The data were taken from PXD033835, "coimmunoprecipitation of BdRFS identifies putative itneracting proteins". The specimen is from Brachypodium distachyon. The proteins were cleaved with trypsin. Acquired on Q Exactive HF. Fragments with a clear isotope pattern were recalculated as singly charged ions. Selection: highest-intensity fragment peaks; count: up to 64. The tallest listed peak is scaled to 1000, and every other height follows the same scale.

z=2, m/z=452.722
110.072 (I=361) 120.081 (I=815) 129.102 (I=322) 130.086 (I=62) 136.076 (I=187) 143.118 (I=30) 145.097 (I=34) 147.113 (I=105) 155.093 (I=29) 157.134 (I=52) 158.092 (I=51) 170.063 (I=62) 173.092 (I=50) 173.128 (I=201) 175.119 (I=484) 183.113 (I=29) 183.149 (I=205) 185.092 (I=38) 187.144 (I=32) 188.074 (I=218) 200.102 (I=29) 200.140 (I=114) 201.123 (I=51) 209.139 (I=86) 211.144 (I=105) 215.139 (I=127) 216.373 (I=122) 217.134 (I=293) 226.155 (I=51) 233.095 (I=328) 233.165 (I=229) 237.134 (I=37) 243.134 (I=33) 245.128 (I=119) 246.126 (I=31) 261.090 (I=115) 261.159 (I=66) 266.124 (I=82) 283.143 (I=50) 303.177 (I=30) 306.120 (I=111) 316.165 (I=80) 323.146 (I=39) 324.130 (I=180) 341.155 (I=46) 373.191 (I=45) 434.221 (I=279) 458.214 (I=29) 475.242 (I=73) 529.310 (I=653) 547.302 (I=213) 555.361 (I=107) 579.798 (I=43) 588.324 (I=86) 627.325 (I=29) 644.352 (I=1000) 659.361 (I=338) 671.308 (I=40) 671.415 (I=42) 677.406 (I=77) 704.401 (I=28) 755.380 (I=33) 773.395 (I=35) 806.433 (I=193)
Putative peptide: MEPLMQR (near certain, 99%)
Calculated mass: 903.4306 Da
Matched intensity: 29%
Backbone bonds with an ion: 6 of 6
Source protein: Glucose-6-phosphate isomerase (LOC100828035, I1IQV5)
Neutral mass: 903.429 Da
Residues whose order the peaks leave open: none
Fragment assignments: 158.092 y1-NH3 | 175.119 y1 | 233.095 a2 | 261.090 b2 | 303.177 y2 | 373.191 int LMQ | 434.221 y3 | 547.302 y4 | 627.325 y5-NH3 | 644.352 y5 | 755.380 y6-H2O | 773.395 y6